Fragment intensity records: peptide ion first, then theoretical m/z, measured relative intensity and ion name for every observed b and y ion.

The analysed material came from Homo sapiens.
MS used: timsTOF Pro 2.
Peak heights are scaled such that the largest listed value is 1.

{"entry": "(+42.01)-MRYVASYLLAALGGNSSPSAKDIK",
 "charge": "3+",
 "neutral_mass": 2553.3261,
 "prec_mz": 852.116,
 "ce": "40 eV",
 "mz_values": [260.1969,332.1678,375.2238,423.2400,503.3188,574.3559,580.7990,637.3409,661.3879,672.8595,708.3781,758.4407,764.9201,845.4727,855.4376,932.5048,1046.5476,1103.5691,1160.5906,1273.6747,1344.7118,1415.7489],
 "intensity_values": [0.24,0.33,0.33,0.51,0.29,0.51,0.55,0.38,0.38,0.57,0.61,0.31,0.47,0.23,0.31,0.24,0.21,0.29,1.00,0.04,0.21,0.44],
 "label": ["y2","b5²⁺","y3","y8²⁺","y4","y5","y12²⁺","y13²⁺","y6","y14²⁺","y15²⁺","y7","y16²⁺","y8","b16²⁺","y9","y10","y11","y12","y13","y14","y15"]}

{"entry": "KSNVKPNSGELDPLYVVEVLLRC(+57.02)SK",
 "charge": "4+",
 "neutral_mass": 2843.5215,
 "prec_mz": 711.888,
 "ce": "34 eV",
 "mz_values": [330.1772,428.2378,429.2456,456.7485,502.7815,521.2698,550.2766,552.3157,557.3406,577.8118,601.8499,635.3253,654.3933,663.3607,683.3816,683.8517,739.9236,740.3937,768.4363,776.4447,788.4500,821.9254,845.9634,871.4596,875.5131,902.5055,920.9938,985.5151,995.5375,1004.5557,1035.0493,1039.0536,1041.5323,1103.6241,1144.6014,1202.6925,1269.6433,1365.7559,1575.8927],
 "intensity_values": [0.33,0.40,0.72,0.35,0.29,0.49,0.44,0.74,0.36,0.70,0.37,1.00,0.22,0.45,0.82,0.60,0.09,0.34,0.13,0.49,0.35,0.18,0.62,0.18,0.30,0.39,0.37,0.33,0.40,0.35,0.31,0.19,0.15,0.56,0.26,0.25,0.18,0.31,0.08],
 "label": ["b3","b8²⁺","b4","b9²⁺","y8²⁺","b10²⁺","y4","y9²⁺","b5","b11²⁺","y10²⁺","b12²⁺","b6","y5","y11²⁺","b13²⁺","y12²⁺","b14²⁺","b7","y6","y13²⁺","b15²⁺","y14²⁺","b16²⁺","y7","y15²⁺","b17²⁺","b18²⁺","y17²⁺","y8","b19²⁺","y18²⁺","b10","y9","y20²⁺","y10","b12","y11","y13"]}

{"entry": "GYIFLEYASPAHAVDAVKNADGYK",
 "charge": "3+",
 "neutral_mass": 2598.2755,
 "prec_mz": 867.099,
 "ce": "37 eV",
 "mz_values": [334.1761,367.1976,398.2034,481.2445,594.3286,694.3519,723.3712,778.3968,795.3995,821.9128,853.4147,857.4314,886.4345,938.9630,957.4716,1003.4843,1044.5037,1060.0264,1080.5320,1117.0498,1133.5605,1190.1027,1250.6376],
 "intensity_values": [0.52,0.99,0.42,1.00,0.47,0.25,0.51,0.50,0.43,0.60,0.22,0.50,0.98,0.69,0.12,0.85,0.18,0.50,0.50,0.57,0.49,0.62,0.66],
 "label": ["b3","y3","y7²⁺","b4","b5","y13²⁺","b6","y15²⁺","y7","y16²⁺","b16²⁺","y17²⁺","b7","y18²⁺","b8","y19²⁺","b9","y20²⁺","y10","b21²⁺","y21²⁺","y22²⁺","y12"]}